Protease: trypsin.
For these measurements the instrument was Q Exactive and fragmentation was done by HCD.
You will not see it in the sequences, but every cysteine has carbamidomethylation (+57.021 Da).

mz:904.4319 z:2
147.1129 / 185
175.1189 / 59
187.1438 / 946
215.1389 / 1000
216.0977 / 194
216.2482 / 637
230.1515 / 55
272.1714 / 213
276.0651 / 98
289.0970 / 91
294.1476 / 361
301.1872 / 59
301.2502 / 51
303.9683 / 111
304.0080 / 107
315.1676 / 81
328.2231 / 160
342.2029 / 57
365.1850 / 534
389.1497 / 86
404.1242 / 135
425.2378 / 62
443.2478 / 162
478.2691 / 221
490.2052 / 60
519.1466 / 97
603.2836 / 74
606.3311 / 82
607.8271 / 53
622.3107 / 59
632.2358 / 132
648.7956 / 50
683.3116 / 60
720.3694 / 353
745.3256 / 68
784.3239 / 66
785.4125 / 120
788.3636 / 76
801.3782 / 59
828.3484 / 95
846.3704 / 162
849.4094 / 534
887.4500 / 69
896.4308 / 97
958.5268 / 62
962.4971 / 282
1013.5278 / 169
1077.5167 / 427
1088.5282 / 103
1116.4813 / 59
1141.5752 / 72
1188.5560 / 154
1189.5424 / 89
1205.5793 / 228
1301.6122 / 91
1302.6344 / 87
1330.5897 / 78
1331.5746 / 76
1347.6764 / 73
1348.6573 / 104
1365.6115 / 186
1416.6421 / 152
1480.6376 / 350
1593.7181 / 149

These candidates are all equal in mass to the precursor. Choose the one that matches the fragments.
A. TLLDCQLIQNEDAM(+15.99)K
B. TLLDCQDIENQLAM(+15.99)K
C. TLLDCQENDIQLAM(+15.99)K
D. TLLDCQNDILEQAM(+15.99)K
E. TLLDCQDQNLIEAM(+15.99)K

B fits best. Number of matched b and y ions: 13 for A, 20 for B, 16 for C, 13 for D and 15 for E.

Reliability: very high
Assignments: 215.1389 = b2; 187.1438 = a2; 365.1850 = y3; 849.4094 = y7; 1077.5167 = y9; 294.1476 = y2; 720.3694 = y6; 1480.6376 = y12; 962.4971 = y8; 1205.5793 = y10; 478.2691 = y4; 1365.6115 = y11; 147.1129 = y1; 1013.5278 = y9-CH4SO; 846.3704 = b7; 443.2478 = b4; 328.2231 = b3; 1188.5560 = y10-NH3; 1416.6421 = y12-CH4SO; 1593.7181 = y13; 404.1242 = int. DCQ; 785.4125 = y7-CH4SO; 276.0651 = int. DC; 519.1466 = int. DCQD; 828.3484 = b7-H2O; 1301.6122 = y11-CH4SO; 289.0970 = int. CQ; 389.1497 = int. LDC; 606.3311 = y5; 1330.5897 = b11; 788.3636 = y13-H2O^2+; 603.2836 = b5; 425.2378 = b4-H2O; 683.3116 = y11^2+; 301.1872 = y3-CH4SO; 342.2029 = int. LLD; 230.1515 = y2-CH4SO